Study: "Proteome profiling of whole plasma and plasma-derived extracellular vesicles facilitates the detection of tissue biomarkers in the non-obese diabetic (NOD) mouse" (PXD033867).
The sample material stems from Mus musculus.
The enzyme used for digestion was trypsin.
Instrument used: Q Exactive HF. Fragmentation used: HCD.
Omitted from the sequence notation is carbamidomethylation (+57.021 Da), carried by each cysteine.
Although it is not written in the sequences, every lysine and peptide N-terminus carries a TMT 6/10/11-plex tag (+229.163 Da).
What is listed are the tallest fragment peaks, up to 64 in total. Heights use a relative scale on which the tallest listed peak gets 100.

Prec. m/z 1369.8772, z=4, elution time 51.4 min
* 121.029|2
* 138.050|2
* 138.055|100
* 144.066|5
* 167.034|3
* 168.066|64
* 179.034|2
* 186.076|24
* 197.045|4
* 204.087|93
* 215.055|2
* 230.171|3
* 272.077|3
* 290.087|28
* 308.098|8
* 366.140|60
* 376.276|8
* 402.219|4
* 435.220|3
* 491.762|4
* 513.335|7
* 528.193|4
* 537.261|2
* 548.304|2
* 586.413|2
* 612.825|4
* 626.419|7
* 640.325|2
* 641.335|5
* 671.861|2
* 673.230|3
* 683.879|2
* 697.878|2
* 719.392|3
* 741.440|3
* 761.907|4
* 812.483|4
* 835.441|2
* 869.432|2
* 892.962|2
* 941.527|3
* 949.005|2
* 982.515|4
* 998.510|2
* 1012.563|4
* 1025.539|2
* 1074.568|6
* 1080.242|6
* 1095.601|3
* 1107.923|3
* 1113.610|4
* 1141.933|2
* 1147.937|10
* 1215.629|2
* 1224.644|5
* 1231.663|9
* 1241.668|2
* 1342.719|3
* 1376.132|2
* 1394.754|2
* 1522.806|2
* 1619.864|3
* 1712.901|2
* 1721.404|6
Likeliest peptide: GDTHTQILEGLQFN[Glycan:HexNAc4Hex5NeuGc2]LTQTAEADIHK with an M+1 precursor 90%
PTMs: an N-glycan of composition HexNAc4Hex5NeuGc2 on N14
Chemical formula: C220[13C]8H366N42[15N]2O109
Cleavages seen: 20 of 24
Protein match: Serpina1 DOM-7 (Serpina1d, A0A2P9DUN6)
Protein's organism: Mus musculus
Measured neutral mass: 5475.480 Da (M+1 peak)
Residues whose order the peaks leave open: G1-D2, T3-H4, T5-Q6, N14-L15
Fragment annotation:
138.06 HexNAc fragment
144.07 HexNAc fragment
168.07 HexNAc-2H2O
186.08 HexNAc-H2O
204.09 HexNAc
230.17 tag ion
290.09 NeuGc-H2O
308.10 NeuGc
366.14 HexHexNAc
376.28 y1
402.22 b2
435.22 b6^2+
491.76 b7^2+
513.34 y2
528.19 Hex2HexNAc
548.30 b8^2+
612.83 b9^2+
626.42 y3
640.33 b4
641.34 b10^2+
671.86 y10^2+
697.88 b11^2+
719.39 y11-18^2+
741.44 y4
761.91 b12^2+
812.48 y5
835.44 b13^2+
869.43 b6
941.53 y6
949.01 b15^2+
982.52 b7
1012.56 y7
1080.24 Y0^3+
1095.60 b8
1113.61 y8
1147.94 Y1^3+
1215.63 Y2^3+
1224.64 b9
1241.67 y9
1342.72 y10
1394.75 b11
1522.81 b12
1619.86 Y0^2+
1721.40 Y1^2+